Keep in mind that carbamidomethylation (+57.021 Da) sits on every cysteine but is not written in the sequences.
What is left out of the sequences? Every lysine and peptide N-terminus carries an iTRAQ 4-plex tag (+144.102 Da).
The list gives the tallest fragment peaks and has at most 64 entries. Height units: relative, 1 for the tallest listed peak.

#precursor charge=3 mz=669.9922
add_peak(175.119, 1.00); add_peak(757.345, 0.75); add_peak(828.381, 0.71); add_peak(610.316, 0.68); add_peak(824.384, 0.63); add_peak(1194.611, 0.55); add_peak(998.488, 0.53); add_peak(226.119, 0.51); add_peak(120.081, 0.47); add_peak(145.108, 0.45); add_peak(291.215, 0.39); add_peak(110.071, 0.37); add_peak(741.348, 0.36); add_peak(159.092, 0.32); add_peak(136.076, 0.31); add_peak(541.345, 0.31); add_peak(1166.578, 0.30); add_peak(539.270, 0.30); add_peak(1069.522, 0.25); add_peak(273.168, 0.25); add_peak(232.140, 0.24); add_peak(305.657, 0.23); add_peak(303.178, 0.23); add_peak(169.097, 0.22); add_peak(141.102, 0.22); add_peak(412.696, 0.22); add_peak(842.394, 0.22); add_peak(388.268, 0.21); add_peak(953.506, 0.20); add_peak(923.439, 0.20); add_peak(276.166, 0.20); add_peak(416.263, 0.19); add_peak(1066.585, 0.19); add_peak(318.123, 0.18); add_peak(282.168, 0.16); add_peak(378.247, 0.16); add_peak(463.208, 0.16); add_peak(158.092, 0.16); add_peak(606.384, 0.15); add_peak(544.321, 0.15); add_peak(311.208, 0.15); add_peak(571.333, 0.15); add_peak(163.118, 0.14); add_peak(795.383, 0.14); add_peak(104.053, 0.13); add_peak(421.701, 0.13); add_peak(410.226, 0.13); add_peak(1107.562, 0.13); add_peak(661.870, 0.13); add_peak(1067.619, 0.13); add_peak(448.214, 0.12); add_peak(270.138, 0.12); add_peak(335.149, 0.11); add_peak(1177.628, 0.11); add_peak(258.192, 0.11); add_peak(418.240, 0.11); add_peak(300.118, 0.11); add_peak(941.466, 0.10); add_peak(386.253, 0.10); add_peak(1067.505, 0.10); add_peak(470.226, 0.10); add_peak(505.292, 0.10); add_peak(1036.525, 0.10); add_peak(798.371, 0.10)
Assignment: HQEAMTPAGLAFFQCR [confident]
Modifications: only the fixed ones | Theoretical neutral mass: 2006.9577 Da | Mass error: -1.4 ppm | Explained intensity: 58% | Backbone bonds with an ion: 14 of 15 | Organism: Mus musculus | Precursor neutral mass: 2006.955 Da
Peaks accounted for:
104.053  Imm-M
110.071  Imm-H
120.081  Imm-F
141.102  int PA-28
145.108  intact tag
158.092  y1-17
169.097  int PA
175.119  y1
226.119  int PAG
270.138  b3^2
282.168  b1
305.657  b4^2
318.123  y2-17
335.149  y2
410.226  b2
412.696  b6-18^2
421.701  b6^2
463.208  y3
470.226  b7^2
539.270  b3
741.348  b5
757.345  y5
824.384  b6-18
828.381  y6
842.394  b6
941.466  y7
998.488  y8
1067.505  b9
1069.522  y9
1166.578  y10

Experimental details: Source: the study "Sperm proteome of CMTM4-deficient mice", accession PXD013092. Taxonomy: Mus musculus. The sample: material: sperm; itraq mix: Cmtm4 knockout and wild type. Proteolytic enzyme: trypsin. The instrument used was Q Exactive.